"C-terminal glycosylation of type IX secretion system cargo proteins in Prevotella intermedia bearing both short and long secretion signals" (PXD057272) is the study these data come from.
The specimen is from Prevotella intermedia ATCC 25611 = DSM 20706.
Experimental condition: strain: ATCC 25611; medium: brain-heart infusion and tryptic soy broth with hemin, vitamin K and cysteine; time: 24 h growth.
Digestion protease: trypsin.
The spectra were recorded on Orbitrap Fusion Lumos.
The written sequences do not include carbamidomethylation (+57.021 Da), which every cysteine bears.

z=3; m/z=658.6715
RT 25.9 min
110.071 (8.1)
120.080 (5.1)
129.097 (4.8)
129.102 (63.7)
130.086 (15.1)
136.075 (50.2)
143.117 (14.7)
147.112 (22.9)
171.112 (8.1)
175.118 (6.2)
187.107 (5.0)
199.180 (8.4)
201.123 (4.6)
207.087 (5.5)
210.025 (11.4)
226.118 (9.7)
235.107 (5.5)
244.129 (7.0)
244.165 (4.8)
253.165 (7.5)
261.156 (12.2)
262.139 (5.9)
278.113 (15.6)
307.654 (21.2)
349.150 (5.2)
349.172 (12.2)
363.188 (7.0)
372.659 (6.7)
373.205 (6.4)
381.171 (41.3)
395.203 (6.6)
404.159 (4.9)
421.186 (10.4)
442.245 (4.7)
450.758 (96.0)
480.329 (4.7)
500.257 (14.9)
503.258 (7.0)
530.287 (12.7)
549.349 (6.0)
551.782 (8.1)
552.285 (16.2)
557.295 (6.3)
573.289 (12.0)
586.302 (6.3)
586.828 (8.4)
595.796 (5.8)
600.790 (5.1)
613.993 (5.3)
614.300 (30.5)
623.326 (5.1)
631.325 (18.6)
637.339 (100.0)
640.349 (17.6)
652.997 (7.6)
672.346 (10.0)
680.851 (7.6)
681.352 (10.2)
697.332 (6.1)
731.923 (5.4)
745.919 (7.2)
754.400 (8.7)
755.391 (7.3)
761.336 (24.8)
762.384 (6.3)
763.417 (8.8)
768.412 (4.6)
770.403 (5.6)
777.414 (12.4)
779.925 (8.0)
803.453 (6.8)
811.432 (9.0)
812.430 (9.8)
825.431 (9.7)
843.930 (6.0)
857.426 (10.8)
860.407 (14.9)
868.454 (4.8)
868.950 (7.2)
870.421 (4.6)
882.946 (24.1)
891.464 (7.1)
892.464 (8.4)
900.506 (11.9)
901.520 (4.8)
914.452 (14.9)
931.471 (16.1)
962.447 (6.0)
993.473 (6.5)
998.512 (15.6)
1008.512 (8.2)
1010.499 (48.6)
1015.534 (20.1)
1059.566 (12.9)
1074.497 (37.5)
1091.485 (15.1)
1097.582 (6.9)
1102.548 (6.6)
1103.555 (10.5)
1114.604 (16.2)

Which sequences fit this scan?
RTNQNM(+15.99)VVDLRPICNK
Probability: 99%

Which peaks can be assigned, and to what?
m/z 147.112: y1
m/z 261.156: y2
m/z 421.186: y3
m/z 631.325: y5
m/z 900.506: y7
m/z 450.758: y7²⁺
m/z 1015.534: y8
m/z 1114.604: y9
m/z 680.851: y11²⁺
m/z 500.257: b4
m/z 614.300: b5
m/z 307.654: b5²⁺
m/z 761.336: b6
m/z 381.171: b6²⁺
m/z 860.407: b7
m/z 1074.497: b9
m/z 672.346: b11²⁺
m/z 777.414: b13²⁺
m/z 857.426: b14²⁺
m/z 914.452: b15²⁺
m/z 129.102: y1-H2O
m/z 130.086: y1-NH3
m/z 244.129: y2-NH3
m/z 404.159: y3-NH3
m/z 770.403: y6-NH3
m/z 442.245: y7-NH3²⁺
m/z 998.512: y8-NH3
m/z 1097.582: y9-NH3
m/z 372.659: b6-NH3²⁺
m/z 1010.499: b9-CH4SO
m/z 768.412: b13-H2O²⁺
m/z 586.302: a5
m/z 637.339: p-CH4SO³⁺
m/z 652.997: p-NH3³⁺
m/z 480.329: int. LRPI
m/z 681.352: y11²⁺+i

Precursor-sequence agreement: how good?
The calculated m/z equals 658.6718; accordingly, the error equals -0.4 ppm.

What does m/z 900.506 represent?
Identity of m/z 900.506: y7 - the last 7 residues (LRPICNK), charge 1+.